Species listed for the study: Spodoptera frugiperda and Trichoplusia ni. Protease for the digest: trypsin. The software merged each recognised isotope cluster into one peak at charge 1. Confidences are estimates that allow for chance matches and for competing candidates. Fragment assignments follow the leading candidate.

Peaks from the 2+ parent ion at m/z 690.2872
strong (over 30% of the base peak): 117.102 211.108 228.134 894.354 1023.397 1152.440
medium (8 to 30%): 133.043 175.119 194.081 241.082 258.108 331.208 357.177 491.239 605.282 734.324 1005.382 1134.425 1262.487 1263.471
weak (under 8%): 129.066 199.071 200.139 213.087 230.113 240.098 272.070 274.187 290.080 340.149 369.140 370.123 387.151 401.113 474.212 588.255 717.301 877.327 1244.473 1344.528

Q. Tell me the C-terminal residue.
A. Arginine, symbol R.

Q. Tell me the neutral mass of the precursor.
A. It is 1378.560 Da, since (m/z − 1.00728) × 2 gives that value.

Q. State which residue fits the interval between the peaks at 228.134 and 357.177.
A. Subtraction gives 129.043, which matches the residue mass of glutamate (E) (129.043).

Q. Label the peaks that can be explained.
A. 133.043 imm(C(cam)) | 175.119 y1 | 200.139 a2 | 211.108 b2-NH3 | 228.134 b2 | 230.113 internal-QE-CO | 240.098 internal-QE-H2O | 258.108 internal-QE | 272.070 internal-EC(+57.02)-H2O | 274.187 y2 | 290.080 internal-EC(+57.02) | 331.208 y3 | 340.149 b3-NH3 | 357.177 b3 | 369.140 internal-QEE-H2O | 387.151 internal-QEE | 474.212 y4-NH3 | 491.239 y4 | 588.255 y5-NH3 | 605.282 y5 | 717.301 y6-NH3 | 734.324 y6 | 877.327 y7-NH3 | 894.354 y7 | 1005.382 y8-H2O | 1023.397 y8 | 1134.425 y9-H2O | 1152.440 y9 | 1262.487 y10-H2O | 1263.471 y10-NH3

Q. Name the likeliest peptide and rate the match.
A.
1. VQEEC(+57.02)ENC(+57.02)GVR - 0.99

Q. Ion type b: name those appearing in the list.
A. b2 and b3.

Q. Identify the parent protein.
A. RING finger and CHY zinc finger domain-containing protein 1 isoform X1 (LOC118266374, A0A9R0D065, Spodoptera frugiperda), residues 78 to 88 (other genes whose proteins hold it: 2).

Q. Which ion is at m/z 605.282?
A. The ion at m/z 605.282 is y5, corresponding to the last 5 residues (NCGVR), charge 1+.

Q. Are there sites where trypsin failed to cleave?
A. The peptide contains none.